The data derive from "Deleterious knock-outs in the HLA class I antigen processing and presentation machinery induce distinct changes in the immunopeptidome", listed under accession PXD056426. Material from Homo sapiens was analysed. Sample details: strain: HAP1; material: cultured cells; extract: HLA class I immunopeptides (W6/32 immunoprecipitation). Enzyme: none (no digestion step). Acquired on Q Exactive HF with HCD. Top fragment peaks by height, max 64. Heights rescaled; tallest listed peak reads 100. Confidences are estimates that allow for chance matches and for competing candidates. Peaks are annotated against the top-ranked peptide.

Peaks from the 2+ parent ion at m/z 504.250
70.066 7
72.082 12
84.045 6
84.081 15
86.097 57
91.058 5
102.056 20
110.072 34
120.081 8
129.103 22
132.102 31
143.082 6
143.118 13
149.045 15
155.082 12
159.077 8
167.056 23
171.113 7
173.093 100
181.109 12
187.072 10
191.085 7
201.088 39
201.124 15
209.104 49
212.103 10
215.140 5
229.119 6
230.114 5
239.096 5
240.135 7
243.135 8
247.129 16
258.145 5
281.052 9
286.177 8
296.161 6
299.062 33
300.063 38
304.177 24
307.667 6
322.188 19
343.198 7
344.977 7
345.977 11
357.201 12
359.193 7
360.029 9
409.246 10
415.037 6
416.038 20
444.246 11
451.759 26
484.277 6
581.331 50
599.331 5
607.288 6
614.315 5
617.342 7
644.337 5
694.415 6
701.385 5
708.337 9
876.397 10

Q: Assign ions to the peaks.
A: {"132.102": "y1", "247.129": "y2", "258.145": "b2", "444.246": "b4", "876.397": "b8", "229.119": "y2-H2O", "240.135": "b2-H2O", "614.315": "b6-H2O", "72.082": "V immonium", "84.045": "E-H2O immonium", "84.081": "K-NH3 immonium", "86.097": "L/I immonium", "102.056": "E immonium"}

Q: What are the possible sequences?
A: KESVSTEDL - highly likely